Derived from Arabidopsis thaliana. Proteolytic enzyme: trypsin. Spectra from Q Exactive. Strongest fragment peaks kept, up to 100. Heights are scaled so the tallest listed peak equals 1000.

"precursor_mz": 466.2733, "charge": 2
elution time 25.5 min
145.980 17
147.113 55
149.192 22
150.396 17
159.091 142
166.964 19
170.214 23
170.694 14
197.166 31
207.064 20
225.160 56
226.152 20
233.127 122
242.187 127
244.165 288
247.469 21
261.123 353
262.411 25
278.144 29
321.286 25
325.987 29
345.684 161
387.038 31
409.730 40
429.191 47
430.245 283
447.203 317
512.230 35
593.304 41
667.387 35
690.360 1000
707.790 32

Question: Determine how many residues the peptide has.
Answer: Residues: 7.

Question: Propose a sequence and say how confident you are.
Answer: LKPYWPK - confident

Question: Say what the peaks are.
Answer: y1 at 147.113, y2 at 244.165, y3 at 430.245, y4 at 593.304, y5 at 690.360, y5 2+ at 345.684, y6 2+ at 409.730, b2 at 242.187, b2-NH3 at 225.160, internal-PY-CO at 233.127, internal-PY at 261.123, internal-PYW at 447.203, W immonium at 159.091

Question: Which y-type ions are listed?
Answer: y1, y2, y3, y4, y5 and y6.

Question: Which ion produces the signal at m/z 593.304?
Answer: It is y4 at m/z 593.304: the last 4 residues (YWPK), charge 1+.

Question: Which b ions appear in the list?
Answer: b2.

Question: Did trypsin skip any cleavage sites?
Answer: None present.